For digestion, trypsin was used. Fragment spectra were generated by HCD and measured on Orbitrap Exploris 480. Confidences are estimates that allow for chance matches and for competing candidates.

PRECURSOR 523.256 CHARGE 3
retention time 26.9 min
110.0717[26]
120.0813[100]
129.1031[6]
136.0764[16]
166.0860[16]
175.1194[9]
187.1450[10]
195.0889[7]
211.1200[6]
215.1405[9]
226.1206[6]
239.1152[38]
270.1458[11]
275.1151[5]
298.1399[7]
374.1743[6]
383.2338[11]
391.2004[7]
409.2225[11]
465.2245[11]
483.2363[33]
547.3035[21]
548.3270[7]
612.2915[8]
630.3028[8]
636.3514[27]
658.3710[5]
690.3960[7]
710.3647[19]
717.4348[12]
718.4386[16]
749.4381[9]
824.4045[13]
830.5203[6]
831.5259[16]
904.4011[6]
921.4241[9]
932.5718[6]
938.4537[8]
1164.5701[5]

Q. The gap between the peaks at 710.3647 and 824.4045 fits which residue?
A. A difference of 114.0398 is observed; it matches asparagine (N), residue mass 114.0429.

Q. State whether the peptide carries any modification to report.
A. The answer is no.

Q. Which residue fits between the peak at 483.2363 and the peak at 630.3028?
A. The distance between the peaks is 147.0665, which fits the residue mass of phenylalanine (F), 147.0684.

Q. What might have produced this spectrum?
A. HTPFFNNYRPQF
Conf.: high, 99%

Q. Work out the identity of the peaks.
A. {"Imm-H": 110.0717, "Imm-F": 120.0813, "Imm-Y": 136.0764, "y1+": 166.0860, "a2+": 211.1200, "int. PQ": 226.1206, "b2+": 239.1152, "y3-NH3+": 374.1743, "y3+": 391.2004, "b4-H2O+": 465.2245, "b4+": 483.2363, "y4+": 547.3035, "b5-H2O+": 612.2915, "b5+": 630.3028, "y5+": 710.3647, "y6+": 824.4045, "y7-NH3+": 921.4241, "y7+": 938.4537}

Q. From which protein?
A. Elongation factor Tu (tuf, A0A8S0W6T7), residues 326 to 337.

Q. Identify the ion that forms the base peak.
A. At m/z 120.0813: Imm-F, corresponding to the immonium ion of phenylalanine.

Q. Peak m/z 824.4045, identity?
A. The peak at m/z 824.4045 is assigned to y6+, which represents the last 6 residues (NYRPQF), charge 1+.

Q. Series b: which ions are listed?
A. b2, b4 and b5.